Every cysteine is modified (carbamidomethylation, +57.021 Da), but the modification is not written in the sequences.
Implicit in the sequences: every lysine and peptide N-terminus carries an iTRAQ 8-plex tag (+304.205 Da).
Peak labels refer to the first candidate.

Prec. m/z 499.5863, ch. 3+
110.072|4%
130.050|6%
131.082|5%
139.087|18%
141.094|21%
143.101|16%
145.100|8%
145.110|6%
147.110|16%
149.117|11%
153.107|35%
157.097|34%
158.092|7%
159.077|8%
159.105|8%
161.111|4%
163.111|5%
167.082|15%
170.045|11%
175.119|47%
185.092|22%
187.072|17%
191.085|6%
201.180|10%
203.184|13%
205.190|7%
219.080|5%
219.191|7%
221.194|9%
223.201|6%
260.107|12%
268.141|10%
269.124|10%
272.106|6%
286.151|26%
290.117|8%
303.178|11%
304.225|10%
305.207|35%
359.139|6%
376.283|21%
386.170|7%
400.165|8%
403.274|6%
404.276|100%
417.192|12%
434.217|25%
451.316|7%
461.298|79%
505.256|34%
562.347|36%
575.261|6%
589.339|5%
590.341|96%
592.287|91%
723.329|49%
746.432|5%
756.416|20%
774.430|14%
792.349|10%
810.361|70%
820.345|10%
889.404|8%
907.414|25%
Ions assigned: 175.119 -> y1 +R, 303.178 -> y2 +Q, 434.217 -> y3 +M, 505.256 -> y4 +A, 592.287 -> y5 +S, 723.329 -> y6 +M, 810.361 -> y7 +S, 907.414 -> y8 +P, 404.276 -> b1 +V, 461.298 -> b2 +G, 590.341 -> b3 +E, 774.430 -> b5 +PS, 158.092 -> y1-17, 286.151 -> y2-17, 417.192 -> y3-17, 575.261 -> y5-17, 792.349 -> y7-18, 889.404 -> y8-18, 756.416 -> b5-18, 376.283 -> a1, 562.347 -> a3, 746.432 -> a5, 131.082 -> internal-SA-28, 157.097 -> internal-PS-28, 159.077 -> internal-SA, 167.082 -> internal-PS-18, 185.092 -> internal-PS, 187.072 -> internal-GE, 191.085 -> internal-SM-28, 219.080 -> internal-SM, 260.107 -> internal-MQ, 272.106 -> internal-MSA-18, 290.117 -> internal-MSA
Top candidate: VGEPSMSAMQR
Estimated probability: 99%
Mods: only the fixed ones | Cleavages seen: 10 of 10 | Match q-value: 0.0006 | Measured neutral mass: 1495.737 Da

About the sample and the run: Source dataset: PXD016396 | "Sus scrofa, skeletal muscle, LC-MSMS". The sample derives from Sus scrofa domesticus. The sample: run type: fraction series; strain: Duroc x Landrace x Large White crossbred; material: longissimus dorsi skeletal muscle; multiplexed diets: control (1.31% lysine), lysine deficiency (0.83% lysine), lysine rescue, pooled reference; fraction: 14. The peptides result from digestion with trypsin. Peptides were fragmented with HCD and the spectra were recorded on Orbitrap Fusion.